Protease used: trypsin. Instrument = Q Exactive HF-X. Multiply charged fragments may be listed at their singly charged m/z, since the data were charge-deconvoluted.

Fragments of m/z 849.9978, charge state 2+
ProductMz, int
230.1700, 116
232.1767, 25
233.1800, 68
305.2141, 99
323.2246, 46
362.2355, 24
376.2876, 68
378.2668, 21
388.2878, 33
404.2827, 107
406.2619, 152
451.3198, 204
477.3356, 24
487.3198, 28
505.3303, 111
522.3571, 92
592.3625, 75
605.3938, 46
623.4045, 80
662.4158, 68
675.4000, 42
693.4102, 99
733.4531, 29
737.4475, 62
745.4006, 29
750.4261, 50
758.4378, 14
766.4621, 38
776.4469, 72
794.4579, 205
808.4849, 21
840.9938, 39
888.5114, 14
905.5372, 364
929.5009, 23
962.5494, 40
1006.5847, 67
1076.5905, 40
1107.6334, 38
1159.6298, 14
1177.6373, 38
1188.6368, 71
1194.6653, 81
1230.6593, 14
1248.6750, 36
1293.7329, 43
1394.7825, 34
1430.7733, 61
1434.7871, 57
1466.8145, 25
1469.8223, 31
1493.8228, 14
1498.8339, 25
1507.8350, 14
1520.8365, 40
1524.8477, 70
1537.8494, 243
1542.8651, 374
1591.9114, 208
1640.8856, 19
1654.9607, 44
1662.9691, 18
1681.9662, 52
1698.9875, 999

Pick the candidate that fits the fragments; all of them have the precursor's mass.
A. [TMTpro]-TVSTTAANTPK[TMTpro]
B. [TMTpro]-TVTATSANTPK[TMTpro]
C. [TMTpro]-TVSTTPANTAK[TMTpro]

C
Count the b and y ions that match: 12 for A, 6 for B and 19 for C.

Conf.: 0.99
Annotated peaks: 305.2141 cleaved tag, 378.2668 a1, 406.2619 b1, 451.3198 y1, 477.3356 a2, 487.3198 b2-H2O, 505.3303 b2, 522.3571 y2, 592.3625 b3, 605.3938 y3-H2O, 623.4045 y3, 675.4000 b4-H2O, 693.4102 b4, 737.4475 y4, 766.4621 a5, 776.4469 b5-H2O, 794.4579 b5, 808.4849 y5, 840.9938 precursor-H2O^2+, 888.5114 y6-NH3, 905.5372 y6, 962.5494 b7, 1006.5847 y7, 1076.5905 b8, 1107.6334 y8, 1159.6298 b9-H2O, 1177.6373 b9, 1194.6653 y9, 1230.6593 b10-H2O, 1248.6750 b10, 1293.7329 y10, 1698.9875 precursor